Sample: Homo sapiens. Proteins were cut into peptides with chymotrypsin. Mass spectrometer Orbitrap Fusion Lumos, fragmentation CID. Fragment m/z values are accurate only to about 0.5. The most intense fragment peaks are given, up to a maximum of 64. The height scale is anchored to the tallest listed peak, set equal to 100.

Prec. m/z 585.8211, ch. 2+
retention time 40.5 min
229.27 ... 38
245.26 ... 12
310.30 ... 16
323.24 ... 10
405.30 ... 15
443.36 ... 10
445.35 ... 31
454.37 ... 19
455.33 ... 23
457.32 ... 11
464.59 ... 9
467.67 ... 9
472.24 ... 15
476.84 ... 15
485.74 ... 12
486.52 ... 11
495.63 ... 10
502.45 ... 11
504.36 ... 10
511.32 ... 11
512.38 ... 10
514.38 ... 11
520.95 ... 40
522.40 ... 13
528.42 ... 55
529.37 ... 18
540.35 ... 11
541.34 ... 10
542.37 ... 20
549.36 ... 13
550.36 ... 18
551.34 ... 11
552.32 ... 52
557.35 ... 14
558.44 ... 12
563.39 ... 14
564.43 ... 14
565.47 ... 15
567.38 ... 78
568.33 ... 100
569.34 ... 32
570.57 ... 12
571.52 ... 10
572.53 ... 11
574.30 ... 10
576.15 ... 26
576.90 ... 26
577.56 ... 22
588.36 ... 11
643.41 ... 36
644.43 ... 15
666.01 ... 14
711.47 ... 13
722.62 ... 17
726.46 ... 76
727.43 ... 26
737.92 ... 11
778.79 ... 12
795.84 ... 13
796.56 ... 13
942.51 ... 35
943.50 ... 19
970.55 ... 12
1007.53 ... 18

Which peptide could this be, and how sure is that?
SIPFPTPTTPL (0.99)

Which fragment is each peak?
229.27: y2; 445.35: b4; 528.42: y5; 529.37: y5 M+1; 542.37: b5; 576.90: prec-H2O 2+; 643.41: b6; 644.43: b6 M+1; 726.46: y7; 727.43: y7 M+1; 942.51: b9; 943.50: b9 M+1; 970.55: y9

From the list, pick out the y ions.
y2, y5, y7 and y9.

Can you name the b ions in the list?
b4, b5, b6 and b9.

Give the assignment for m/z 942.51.
The peak at m/z 942.51 is the ion b9, which here means the first 9 residues (SIPFPTPTT), charge 1+.

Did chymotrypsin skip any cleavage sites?
No site was missed.